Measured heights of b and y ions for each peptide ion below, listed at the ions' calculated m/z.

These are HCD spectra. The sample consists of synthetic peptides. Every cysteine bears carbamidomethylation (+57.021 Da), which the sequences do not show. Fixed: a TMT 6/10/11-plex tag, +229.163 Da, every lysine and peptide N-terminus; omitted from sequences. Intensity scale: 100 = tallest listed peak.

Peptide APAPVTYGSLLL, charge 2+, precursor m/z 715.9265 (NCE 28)
[245.186, 36] "y(2)" | [301.207, 8] "b(1)" | [358.270, 3] "y(3)" | [469.297, 34] "b(3)" | [665.418, 93] "b(5)" | [766.466, 100] "b(6)" | [929.529, 20] "b(7)" | [986.551, 13] "b(8)" | [1073.583, 36] "b(9)" | [1186.667, 36] "b(10)"

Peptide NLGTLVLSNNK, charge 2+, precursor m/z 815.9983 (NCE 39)
[344.213, 100] "b(1)" | [376.276, 34] "y(1)" | [457.297, 42] "b(2)" | [490.319, 26] "y(2)" | [514.319, 30] "b(3)" | [604.362, 23] "y(3)" | [615.366, 54] "b(4)" | [691.394, 56] "y(4)" | [728.450, 59] "b(5)" | [804.478, 51] "y(5)" |
[827.519, 56] "b(6)" | [903.546, 23] "y(6)" | [940.603, 23] "b(7)" | [1016.630, 11] "y(7)" | [1027.635, 8] "b(8)" | [1117.678, 7] "y(8)" | [1141.678, 5] "b(9)" | [1174.699, 20] "y(9)" | [1255.721, 4] "b(10)" | [1287.783, 10] "y(10)"

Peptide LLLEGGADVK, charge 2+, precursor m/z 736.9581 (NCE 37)
[343.254, 100] "b(1)" | [376.276, 57] "y(1)" | [456.338, 83] "b(2)" | [475.344, 97] "y(2)" | [569.422, 41] "b(3)" | [590.371, 15] "y(3)" | [661.408, 8] "y(4)" | [698.465, 38] "b(4)" | [718.430, 11] "y(5)" | [755.486, 10] "b(5)" |
[775.451, 50] "y(6)" | [812.508, 12] "b(6)" | [883.545, 10] "b(7)" | [904.494, 35] "y(7)" | [998.572, 51] "b(8)" | [1017.578, 29] "y(8)" | [1097.640, 12] "b(9)" | [1130.662, 30] "y(9)"

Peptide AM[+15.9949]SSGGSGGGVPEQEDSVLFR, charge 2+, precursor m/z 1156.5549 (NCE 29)
[175.119, 26] "y(1)" | [301.207, 26] "b(1)" | [322.187, 4] "y(2)" | [435.271, 10] "y(3)" | [448.243, 9] "b(2)" | [534.340, 7] "y(4)" | [535.275, 4] "b(3)" | [621.372, 100] "y(5)" | [679.328, 5] "b(5)" | [736.399, 17] "y(6)" |
[823.382, 8] "b(7)" | [865.441, 6] "y(7)" | [880.403, 6] "b(8)" | [937.425, 5] "b(9)" | [993.500, 18] "y(8)" | [994.446, 14] "b(10)" | [1093.515, 64] "b(11)" | [1122.543, 3] "y(9)" | [1219.595, 100] "y(10)" | [1318.664, 5] "y(11)" |
[1319.610, 8] "b(13)" | [1375.685, 6] "y(12)" | [1432.707, 7] "y(13)" | [1489.728, 16] "y(14)" | [1576.760, 13] "y(15)" | [1633.782, 8] "y(16)" | [1690.803, 11] "y(17)" | [1691.738, 27] "b(16)" | [1864.867, 12] "y(19)"

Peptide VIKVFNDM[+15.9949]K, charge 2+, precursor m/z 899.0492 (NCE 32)
[329.239, 95] "b(1)" | [376.276, 48] "y(1)" | [442.323, 38] "b(2)" | [523.311, 100] "y(2)" | [637.897, 33] "b(7)++" | [678.391, 10] "y(7)++" | [734.934, 25] "y(8)++" | [752.381, 10] "y(4)" | [799.581, 76] "b(3)" | [898.649, 39] "b(4)" |
[1045.717, 14] "b(5)" | [1159.760, 14] "b(6)" | [1274.787, 91] "b(7)"

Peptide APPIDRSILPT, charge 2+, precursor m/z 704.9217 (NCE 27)
[217.118, 12] "y(2)" | [301.207, 62] "b(1)" | [554.822, 38] "y(10)++" | [596.866, 38] "b(9)++" | [686.420, 25] "y(6)" | [723.424, 12] "b(5)" | [1108.636, 100] "y(10)" | [1192.725, 12] "b(9)"